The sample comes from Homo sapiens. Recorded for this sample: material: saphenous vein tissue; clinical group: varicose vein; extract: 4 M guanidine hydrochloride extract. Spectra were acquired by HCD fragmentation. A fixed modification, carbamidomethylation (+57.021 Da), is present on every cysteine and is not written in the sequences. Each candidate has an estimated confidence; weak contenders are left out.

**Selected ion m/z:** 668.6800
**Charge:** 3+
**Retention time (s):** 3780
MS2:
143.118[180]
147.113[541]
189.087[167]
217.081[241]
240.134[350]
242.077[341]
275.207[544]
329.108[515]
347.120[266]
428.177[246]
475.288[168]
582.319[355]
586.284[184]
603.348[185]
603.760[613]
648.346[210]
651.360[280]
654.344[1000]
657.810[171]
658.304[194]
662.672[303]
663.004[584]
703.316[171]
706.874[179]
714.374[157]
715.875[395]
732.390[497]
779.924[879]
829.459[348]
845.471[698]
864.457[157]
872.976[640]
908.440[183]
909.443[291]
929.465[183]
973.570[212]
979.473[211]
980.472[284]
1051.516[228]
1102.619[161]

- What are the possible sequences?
  [Carbamyl]-SESVKEAQEKLEQAEKK, probability 0.99

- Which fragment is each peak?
  147.113: y_1 | 275.207: y_2 | 475.288: y_4 | 603.348: y_5 | 732.390: y_6 | 845.471: y_7 | 973.570: y_8 | 1102.619: y_9 | 651.360: y_11++ | 715.875: y_12++ | 779.924: y_13++ | 829.459: y_14++ | 872.976: y_15++ | 582.319: y_15+++ | 347.120: b_3 | 703.316: b_6 | 929.465: b_16++ | 714.374: y_6-H2O | 706.874: y_12-H2O++ | 864.457: y_15-NH3++ | 242.077: b_2-H2O | 329.108: b_3-H2O | 428.177: b_4-H2O | 662.672: parent-H2O+++ | 663.004: parent-NH3+++ | 189.087: int. ES-CO | 217.081: int. ES